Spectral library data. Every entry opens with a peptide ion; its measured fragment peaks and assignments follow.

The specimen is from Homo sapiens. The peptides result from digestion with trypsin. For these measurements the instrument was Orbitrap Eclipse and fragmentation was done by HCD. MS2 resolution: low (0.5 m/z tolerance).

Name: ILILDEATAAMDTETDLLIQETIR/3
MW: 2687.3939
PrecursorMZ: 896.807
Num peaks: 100
175.10 14 y1+
199.20 32 a2+
227.11 53 b2+
228.13 6
229.07 8
231.06 11
271.12 8 y2-NH3+
302.11 8
328.19 9
330.13 13
340.27 26 b3+
342.11 6
389.27 20 y3+
429.19 11
443.95 10
454.34 7
455.22 11
488.26 9
518.28 20 y4+
519.07 15
529.44 6
539.28 8
542.30 20
559.22 8
563.17 6
583.38 7
584.46 7
586.94 6
628.43 8 y5-H2O+
646.41 80 y5+
647.40 21 y5+ isotope
648.20 6
654.46 8
655.34 16
675.09 6
683.81 9
690.25 10
693.21 14
696.37 6
722.70 6
725.00 14
735.48 7 b14-H2O++
742.46 6 y6-NH3+
756.48 8
759.49 100 y6+
760.49 44 y6+ isotope
761.50 17
764.30 6
765.36 6
769.57 9
782.16 6
785.50 9
806.39 6
827.56 7
829.45 6
851.63 10
855.53 6 y7-NH3+
869.44 6 b8+
872.54 77 y7+
873.71 15 y7+ isotope
874.54 7
875.23 7 y15++
886.66 6
900.60 7
902.34 6
903.08 12
922.43 16
923.52 6
924.59 8
936.43 8
940.63 19 b9+
941.54 6 b9+ isotope
942.57 6
943.81 8
945.77 9
975.56 7
985.66 27 y8+
986.63 26
1011.57 28 b10+
1012.63 15 b10+ isotope
1029.49 6
1031.47 12
1091.34 8
1100.68 32 y9+
1101.80 16 y9+ isotope
1116.33 6
1119.40 6
1140.87 7
1142.60 11 b11+
1184.58 8 y10-NH3+
1201.67 20 y10+
1202.65 14 y10+ isotope
1203.67 8
1257.78 9 b23++ or b12+
1312.77 6 y11-H2O+
1314.47 6
1330.95 13
1331.75 8
1432.03 8
1547.86 7
Confidence: 99%